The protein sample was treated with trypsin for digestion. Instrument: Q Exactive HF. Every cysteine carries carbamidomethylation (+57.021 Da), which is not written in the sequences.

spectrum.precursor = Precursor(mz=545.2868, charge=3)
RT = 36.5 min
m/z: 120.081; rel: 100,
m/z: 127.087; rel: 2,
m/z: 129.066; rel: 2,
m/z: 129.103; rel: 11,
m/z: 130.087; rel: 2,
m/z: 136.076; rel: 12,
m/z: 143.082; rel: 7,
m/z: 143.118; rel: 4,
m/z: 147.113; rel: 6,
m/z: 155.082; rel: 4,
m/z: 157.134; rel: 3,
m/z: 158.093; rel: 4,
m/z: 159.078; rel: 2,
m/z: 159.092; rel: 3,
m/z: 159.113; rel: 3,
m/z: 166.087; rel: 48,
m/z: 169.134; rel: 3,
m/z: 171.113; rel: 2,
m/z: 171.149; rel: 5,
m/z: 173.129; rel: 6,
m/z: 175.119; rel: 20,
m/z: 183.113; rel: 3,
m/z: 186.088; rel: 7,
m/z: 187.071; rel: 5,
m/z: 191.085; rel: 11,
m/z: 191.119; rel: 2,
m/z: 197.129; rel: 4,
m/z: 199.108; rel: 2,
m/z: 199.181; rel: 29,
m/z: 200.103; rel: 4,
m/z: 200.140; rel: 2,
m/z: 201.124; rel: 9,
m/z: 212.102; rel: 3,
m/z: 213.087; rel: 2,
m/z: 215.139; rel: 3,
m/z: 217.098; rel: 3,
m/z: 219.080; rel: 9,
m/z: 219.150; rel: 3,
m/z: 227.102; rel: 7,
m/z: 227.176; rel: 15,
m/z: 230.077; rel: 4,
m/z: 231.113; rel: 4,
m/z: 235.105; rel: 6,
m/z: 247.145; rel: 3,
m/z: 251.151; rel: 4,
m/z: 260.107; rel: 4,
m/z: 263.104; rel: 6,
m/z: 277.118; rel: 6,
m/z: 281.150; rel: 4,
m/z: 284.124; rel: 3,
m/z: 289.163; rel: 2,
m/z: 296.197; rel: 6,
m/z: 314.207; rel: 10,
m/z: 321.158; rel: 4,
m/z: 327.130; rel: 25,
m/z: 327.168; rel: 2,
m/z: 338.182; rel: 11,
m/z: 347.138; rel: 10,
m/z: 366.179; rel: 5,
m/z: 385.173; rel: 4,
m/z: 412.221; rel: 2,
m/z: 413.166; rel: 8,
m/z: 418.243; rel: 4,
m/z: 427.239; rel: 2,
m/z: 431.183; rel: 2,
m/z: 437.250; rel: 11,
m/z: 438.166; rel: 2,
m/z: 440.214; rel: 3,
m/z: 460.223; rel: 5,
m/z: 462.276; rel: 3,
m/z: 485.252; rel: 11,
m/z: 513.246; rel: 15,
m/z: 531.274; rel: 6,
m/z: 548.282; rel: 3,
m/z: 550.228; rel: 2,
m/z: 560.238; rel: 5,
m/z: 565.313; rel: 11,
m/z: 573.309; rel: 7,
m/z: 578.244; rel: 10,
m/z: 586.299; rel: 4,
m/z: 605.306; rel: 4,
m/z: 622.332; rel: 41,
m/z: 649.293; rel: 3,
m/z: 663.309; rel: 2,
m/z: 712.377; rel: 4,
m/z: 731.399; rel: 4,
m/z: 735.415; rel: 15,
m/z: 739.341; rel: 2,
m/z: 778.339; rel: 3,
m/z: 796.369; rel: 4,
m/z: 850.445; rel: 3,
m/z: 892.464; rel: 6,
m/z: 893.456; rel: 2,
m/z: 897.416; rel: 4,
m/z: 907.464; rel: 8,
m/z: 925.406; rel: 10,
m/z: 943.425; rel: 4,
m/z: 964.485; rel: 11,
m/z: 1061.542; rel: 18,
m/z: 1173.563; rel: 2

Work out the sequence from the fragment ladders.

Given a precursor m/z of 545.2868 and a charge of 3+, the neutral mass equals 1632.839 Da.

From the C-terminus, the y series, with water plus one proton (19.018) as its origin:
y1 175.119: +156.101 = R
y2 338.182: +163.063 = Y
y3 437.250: +99.068 = V
y4 565.313: +128.063 = Q
y5 622.332: +57.019 = G
y6 735.415: +113.083 = L/I
y7 850.445: +115.030 = D
y8 907.464: +57.019 = G
y9 964.485: +57.021 = G
y10 1061.542: +97.057 = P
The last y ion falls 572.30 short of MH+, which corresponds to residues not identified by this step

b ions read from the N-terminal end; the starting point is a proton (1.007):
b2 227.176: +226.169 = possibly L/I + L/I
b3 314.207: +87.031 = S
b5 573.309: +259.102 = a gap (could be C(+57.02) + V, or M + Q, in either order)

Reading, N- to C-terminus: <gap 226.169>S<gap 259.102>PGGDLGQVYR (unresolved stretches are given as masses). I and L are not distinguished.

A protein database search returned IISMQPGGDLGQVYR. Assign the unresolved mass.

II accounts for the 226.169 gap (calc. 226.168).
MQ accounts for the 259.102 gap (calc. 259.099).
Whole peptide: calculated 1632.829 Da, measured 1632.839.

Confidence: confident
Ions assigned:
136.08 Imm-Y
158.09 y1-NH3
175.12 y1
199.18 a2
212.10 internal PGG
227.18 b2
230.08 internal GGD
296.20 b3-H2O
314.21 b3
321.16 y2-NH3
327.13 internal PGGD
338.18 y2
347.14 internal SMQ
427.24 b4-H2O
437.25 y3
440.21 internal PGGDL
460.22 internal ISMQ
531.27 y10(2+)
548.28 y4-NH3
565.31 y4
573.31 b5
586.30 y11-H2O(2+)
605.31 y5-NH3
622.33 y5
735.42 y6
850.45 y7
907.46 y8
964.49 y9
1061.54 y10